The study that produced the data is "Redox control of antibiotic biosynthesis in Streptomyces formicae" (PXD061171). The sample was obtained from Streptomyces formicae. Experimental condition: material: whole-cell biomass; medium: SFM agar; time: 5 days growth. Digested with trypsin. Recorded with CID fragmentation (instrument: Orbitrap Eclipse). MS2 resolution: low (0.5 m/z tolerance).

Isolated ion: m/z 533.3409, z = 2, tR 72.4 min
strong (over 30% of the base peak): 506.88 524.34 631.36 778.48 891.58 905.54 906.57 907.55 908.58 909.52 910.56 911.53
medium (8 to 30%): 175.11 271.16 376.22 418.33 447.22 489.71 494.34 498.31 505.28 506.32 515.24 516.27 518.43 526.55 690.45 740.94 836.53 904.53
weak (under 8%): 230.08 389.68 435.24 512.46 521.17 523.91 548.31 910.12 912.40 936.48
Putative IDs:
* (+304.21)-AAALFIR (confidence 0.95)
Modified residues: a TMTpro tag on the N-terminus; Theoretical neutral mass: 1064.6667 Da; Error: +0.5 ppm; Backbone bonds with an ion: 6 of 6; Residues the ladder does not order: none
Identified fragments: 175.11 y1, 271.16 y2-NH3, 376.22 b1, 418.33 y3-NH3, 435.24 y3, 447.22 b2, 518.43 b3, 524.34 precursor-H2O(2+), 548.31 y4, 631.36 b4, 690.45 y6, 778.48 b5, 891.58 b6